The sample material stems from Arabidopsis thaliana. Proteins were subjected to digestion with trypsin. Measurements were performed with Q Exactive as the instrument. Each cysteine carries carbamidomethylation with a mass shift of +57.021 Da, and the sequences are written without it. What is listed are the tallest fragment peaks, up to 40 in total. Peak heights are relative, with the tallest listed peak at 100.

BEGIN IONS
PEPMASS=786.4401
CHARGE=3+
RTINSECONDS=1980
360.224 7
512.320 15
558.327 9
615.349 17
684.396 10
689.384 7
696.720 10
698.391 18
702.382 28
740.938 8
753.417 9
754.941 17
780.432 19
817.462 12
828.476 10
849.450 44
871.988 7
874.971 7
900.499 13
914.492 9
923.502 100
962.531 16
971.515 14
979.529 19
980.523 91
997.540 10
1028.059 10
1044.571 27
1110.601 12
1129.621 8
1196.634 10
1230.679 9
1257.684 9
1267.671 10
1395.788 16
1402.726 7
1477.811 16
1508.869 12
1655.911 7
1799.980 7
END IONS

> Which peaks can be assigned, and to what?
y4 360.224 | y6 558.327 | y7 615.349 | y8 702.382 | y9 849.450 | y10 962.531 | y12 1196.634 | y13 1267.671 | y15 1477.811 | y16 2+ 817.462 | y17 2+ 874.971 | y18 2+ 923.502 | y19 2+ 980.523 | y20 2+ 1044.571 | y20 3+ 696.720 | y22 2+ 1129.621 | y22 3+ 753.417 | b5 512.320 | b13 1395.788 | b13 2+ 698.391 | b14 1508.869 | b14 2+ 754.941 | b15 2+ 828.476 | b16 2+ 871.988 | b17 1799.980 | b17 2+ 900.499 | b20 2+ 1028.059 | y18-H2O 2+ 914.492 | y19-H2O 2+ 971.515 | b13-H2O 2+ 689.384 | p-H2O 3+ 780.432

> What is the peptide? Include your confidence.
VGLKNPN[+0.9840]RPIASFIFSGPTGVGK
Conf.: very high